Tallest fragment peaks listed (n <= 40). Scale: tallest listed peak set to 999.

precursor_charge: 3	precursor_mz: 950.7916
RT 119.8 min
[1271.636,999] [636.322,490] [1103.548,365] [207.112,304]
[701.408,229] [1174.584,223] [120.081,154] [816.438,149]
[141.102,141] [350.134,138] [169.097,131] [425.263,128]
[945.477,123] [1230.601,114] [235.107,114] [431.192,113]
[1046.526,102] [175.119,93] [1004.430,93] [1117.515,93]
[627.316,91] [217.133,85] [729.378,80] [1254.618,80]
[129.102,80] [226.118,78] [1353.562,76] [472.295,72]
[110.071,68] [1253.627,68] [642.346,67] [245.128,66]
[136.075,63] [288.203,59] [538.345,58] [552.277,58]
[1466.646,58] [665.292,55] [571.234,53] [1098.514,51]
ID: SFDPFADASKGDDLLPAGTEDYIHIR (very strong)
Modifications: none
Elemental formula: C127H188N32O43
Precursor mass error: +0.8 ppm
Cleavages seen: 16 of 25
Protein's organism: Mus musculus
Measured neutral mass: 2849.353 Da
Order taken from the database: S1-F2, P4-A6, D7-D13
Assigned peaks: 110.071 is imm. H | 120.081 is imm. F | 136.075 is imm. Y | 141.102 is int(PA-CO) | 169.097 is int(PA) | 175.119 is y1 | 207.112 is a2 | 217.133 is int(PF-CO) | 226.118 is int(PAG) | 235.107 is b2 | 245.128 is int(PF) | 288.203 is y2 | 350.134 is b3 | 425.263 is y3 | 431.192 is int(DPFA) | 538.345 is y4 | 552.277 is y9++ | 571.234 is int(PAGTED) | 627.316 is y11-H2O++ | 636.322 is y11++ | 665.292 is b6 | 701.408 is y5 | 816.438 is y6 | 945.477 is y7 | 1046.526 is y8 | 1103.548 is y9 | 1174.584 is y10 | 1253.627 is y11-H2O | 1254.618 is y11-NH3 | 1271.636 is y11 | 1353.562 is b13 | 1466.646 is b14

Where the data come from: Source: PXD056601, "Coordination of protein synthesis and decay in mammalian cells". Species sampled: Mus musculus. The peptides result from digestion with trypsin. The spectra come from Orbitrap Exploris 480, and fragmentation was by HCD.